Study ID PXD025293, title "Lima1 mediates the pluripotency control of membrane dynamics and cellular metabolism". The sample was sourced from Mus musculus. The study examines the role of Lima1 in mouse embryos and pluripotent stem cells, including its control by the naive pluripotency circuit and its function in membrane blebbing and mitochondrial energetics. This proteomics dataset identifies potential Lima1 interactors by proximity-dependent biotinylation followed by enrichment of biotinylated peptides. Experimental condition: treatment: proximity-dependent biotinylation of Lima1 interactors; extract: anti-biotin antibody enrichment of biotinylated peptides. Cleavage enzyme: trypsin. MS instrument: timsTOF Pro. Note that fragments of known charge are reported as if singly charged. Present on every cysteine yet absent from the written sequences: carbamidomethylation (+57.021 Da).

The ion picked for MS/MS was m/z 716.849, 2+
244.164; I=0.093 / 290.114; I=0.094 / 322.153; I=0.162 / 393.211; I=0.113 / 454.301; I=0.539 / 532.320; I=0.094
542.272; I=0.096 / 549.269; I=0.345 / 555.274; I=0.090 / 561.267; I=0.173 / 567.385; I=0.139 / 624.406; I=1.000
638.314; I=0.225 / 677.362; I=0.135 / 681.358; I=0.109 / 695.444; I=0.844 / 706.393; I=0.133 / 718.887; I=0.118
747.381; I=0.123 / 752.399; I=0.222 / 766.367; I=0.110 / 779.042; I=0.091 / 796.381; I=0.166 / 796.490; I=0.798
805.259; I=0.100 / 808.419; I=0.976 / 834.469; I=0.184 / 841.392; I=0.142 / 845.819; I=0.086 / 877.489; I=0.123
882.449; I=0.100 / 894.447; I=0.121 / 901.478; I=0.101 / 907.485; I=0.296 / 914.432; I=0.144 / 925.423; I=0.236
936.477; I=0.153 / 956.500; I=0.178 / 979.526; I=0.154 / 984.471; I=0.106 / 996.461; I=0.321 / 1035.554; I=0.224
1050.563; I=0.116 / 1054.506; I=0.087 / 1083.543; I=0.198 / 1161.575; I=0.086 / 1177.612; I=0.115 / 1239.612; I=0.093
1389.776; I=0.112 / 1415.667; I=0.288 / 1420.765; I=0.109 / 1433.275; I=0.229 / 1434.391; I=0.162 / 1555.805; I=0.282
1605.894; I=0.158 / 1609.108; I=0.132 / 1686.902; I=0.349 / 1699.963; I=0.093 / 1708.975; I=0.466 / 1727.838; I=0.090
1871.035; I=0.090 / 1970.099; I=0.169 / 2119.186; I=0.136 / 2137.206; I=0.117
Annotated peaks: 638.314 [y5] | 766.367 [y6 +Q] | 936.477 [y8 +GL] | 1083.543 [y9 +F] | 542.272 [y9^2] | 322.153 [a2]
Candidates, best first:
  WYFGLQYVDNK [75%]
  something unlisted [25%]
Observed mass: 1431.683 Da